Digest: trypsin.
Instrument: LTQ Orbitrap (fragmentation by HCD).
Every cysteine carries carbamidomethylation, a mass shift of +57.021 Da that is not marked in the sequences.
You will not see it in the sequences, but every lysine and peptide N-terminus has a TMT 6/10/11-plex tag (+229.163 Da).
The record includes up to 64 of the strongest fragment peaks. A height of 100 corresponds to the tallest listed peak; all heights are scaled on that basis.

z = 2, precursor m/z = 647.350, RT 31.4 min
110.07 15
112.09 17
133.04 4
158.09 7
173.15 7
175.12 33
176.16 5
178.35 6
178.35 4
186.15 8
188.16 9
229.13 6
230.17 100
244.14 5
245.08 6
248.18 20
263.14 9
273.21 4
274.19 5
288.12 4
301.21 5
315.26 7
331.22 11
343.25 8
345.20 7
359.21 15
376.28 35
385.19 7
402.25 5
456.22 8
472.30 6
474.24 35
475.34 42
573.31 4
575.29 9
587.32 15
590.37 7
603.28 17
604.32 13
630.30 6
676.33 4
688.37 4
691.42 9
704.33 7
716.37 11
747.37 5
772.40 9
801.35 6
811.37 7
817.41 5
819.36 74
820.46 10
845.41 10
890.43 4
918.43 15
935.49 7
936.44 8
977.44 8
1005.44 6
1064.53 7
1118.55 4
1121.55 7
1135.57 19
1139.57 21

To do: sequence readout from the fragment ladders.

The 2+ precursor ion, m/z 647.350, has neutral mass 1292.685 Da.

y series (read from the C-terminus; start 19.018, water plus a proton):
y1 376.28: +357.26 = K(+229.16)
y2 475.34: +99.06 = V
y3 590.37: +115.03 = D
y4 691.42: +101.05 = T
y5 820.46: +129.04 = E
y6 935.49: +115.03 = D
Spacing between the final y ion and MH+: 358.20 = E with the terminal +229.16

From a start of one proton (1.007), the b ions read from the N-terminal end:
b1 359.21: +358.20 = E with the terminal +229.16
b2 474.24: +115.03 = D
b3 603.28: +129.04 = E
b4 704.33: +101.05 = T
b5 819.36: +115.03 = D
b6 918.43: +99.07 = V
Remainder from the last b ion to MH+ minus water: 357.25 = K(+229.16)

Peptide match EDETDVK; calc. mass 1292.687 Da.

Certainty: very high, 99%
Explained peaks: tag ion at 230.17 | a1 at 331.22 | b1 at 359.21 | y1 at 376.28 | b2 at 474.24 | y2 at 475.34 | a3 at 575.29 | y3 at 590.37 | b3 at 603.28 | a4 at 676.33 | y4 at 691.42 | b4 at 704.33 | b5-H2O at 801.35 | b5 at 819.36 | y5 at 820.46 | a6 at 890.43 | b6 at 918.43 | y6 at 935.49